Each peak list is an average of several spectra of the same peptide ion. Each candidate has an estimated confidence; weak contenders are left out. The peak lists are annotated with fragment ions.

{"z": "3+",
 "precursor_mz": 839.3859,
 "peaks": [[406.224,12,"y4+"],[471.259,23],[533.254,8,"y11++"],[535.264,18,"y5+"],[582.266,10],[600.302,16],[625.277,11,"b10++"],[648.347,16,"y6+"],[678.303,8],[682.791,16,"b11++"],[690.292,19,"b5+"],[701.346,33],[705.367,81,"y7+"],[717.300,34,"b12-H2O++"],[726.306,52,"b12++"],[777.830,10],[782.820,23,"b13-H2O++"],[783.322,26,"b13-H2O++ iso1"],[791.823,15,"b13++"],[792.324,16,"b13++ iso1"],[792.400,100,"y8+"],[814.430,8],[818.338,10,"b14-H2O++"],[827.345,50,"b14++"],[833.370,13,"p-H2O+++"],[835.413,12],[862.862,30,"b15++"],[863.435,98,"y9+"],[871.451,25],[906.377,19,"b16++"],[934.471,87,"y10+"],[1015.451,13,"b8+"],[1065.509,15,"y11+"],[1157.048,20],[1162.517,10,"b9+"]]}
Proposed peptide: DMTWRPDLFSDSMAASGIETGTK
Reliability: 0.99
Mods: none
Share of listed intensity explained: 83%
Cleavages seen: 13 of 22

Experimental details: The sample was taken from Zea mays. Ions fragmented via CID.